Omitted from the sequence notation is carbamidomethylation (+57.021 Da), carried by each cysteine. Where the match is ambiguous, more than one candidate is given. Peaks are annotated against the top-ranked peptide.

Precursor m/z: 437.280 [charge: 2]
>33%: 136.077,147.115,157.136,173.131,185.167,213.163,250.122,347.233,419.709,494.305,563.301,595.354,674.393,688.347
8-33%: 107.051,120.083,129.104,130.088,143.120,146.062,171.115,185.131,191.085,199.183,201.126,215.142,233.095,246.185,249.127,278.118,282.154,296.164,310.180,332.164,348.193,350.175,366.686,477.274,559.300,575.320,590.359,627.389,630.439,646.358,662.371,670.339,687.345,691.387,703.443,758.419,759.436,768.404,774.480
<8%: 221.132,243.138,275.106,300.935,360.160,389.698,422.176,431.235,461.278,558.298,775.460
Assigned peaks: 147.115 is y1 +K, 477.274 is y5, 590.359 is y6 +L, 703.443 is y7 +L, 774.480 is y8 +A, 171.115 is b2 +VA, 129.104 is y1-H2O, 130.088 is y1-NH3, 143.120 is a2
First choice: VALLTGATK
Confidence in the match: 0.90
Runners-up: none
Formula: C39H72N10O12
Explained intensity: 14%
Bonds covered: 5 of 8
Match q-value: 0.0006
From protein: ATP-dependent DNA helicase RecG (recG, A0AAW9JXN6)
Residues: 337-345
Probable second peptide in the scan: NYTFTVK, 2+, precursor 436.74. Ions: 246.185 is y2, 278.118 is b2, 347.233 is y3, 494.305 is y4, 595.354 is y5, 758.419 is y6

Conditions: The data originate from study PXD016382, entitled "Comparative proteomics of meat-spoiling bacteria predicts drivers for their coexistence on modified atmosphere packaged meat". Experimental condition: material: bacterial cells; medium: meat simulation medium; time: exponential growth phase. The protease here was trypsin. Tandem mass spectra were obtained on Q Exactive HF-X by means of HCD fragmentation.